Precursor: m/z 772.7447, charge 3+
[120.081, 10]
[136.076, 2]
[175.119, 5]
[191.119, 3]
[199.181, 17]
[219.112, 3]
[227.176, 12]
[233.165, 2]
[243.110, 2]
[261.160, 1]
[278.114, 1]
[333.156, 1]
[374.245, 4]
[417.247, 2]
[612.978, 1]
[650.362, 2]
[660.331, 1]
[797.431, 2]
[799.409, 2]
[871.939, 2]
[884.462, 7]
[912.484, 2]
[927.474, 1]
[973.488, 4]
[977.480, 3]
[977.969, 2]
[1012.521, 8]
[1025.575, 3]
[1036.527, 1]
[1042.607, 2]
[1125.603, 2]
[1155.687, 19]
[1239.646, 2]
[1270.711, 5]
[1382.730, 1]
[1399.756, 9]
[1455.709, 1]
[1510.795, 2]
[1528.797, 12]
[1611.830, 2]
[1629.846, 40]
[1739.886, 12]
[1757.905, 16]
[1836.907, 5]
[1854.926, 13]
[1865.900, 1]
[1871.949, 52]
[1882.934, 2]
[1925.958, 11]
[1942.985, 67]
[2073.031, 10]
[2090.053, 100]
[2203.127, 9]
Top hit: LLFANQTEEDILLRNELER
Confidence in the match: 99%
PTMs: none
Formula: C101H166N28O34
Calculated monoisotopic mass: 2315.2121 Da
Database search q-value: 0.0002
Organism: Trichoplusia ni
Observed mass: 2315.212 Da
Residues whose order the peaks leave open: L12-R14, N15-E16, L17-E18
Assignments:
  175.119 y1+
  417.247 y3+
  660.331 y5+
  1042.607 y8+
  1155.687 y9+
  1270.711 y10+
  1399.756 y11+
  1528.797 y12+
  1629.846 y13+
  1757.905 y14+
  1871.949 y15+
  1942.985 y16+
  2090.053 y17+
  2203.127 y18+
  227.176 b2+
  374.245 b3+
  799.409 y6-NH3+
  912.484 y7-NH3+
  1025.575 y8-NH3+
  1382.730 y11-NH3+
  1510.795 y12-H2O+
  1611.830 y13-H2O+
  1739.886 y14-H2O+
  1854.926 y15-NH3+
  927.474 y15-H2O++
  1925.958 y16-NH3+
  2073.031 y17-NH3+
  1036.527 y17-H2O++
  199.181 a2+
  191.119 internal-FA-CO
  219.112 internal-FA
  233.165 internal-LF-CO
  243.110 internal-NQ
  261.160 internal-LF
  333.156 internal-FAN
  120.081 immonium F

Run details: The study covers Spodoptera frugiperda and Trichoplusia ni. Experimental condition: strain: High Five; material: cells; extract: tryptic peptides, high pH reversed-phase prefractionated; method: MaxQuant Andromeda peak list, HCD FTMS. Cleavage enzyme: trypsin. Fragments with a clear isotope pattern were recalculated as singly charged ions.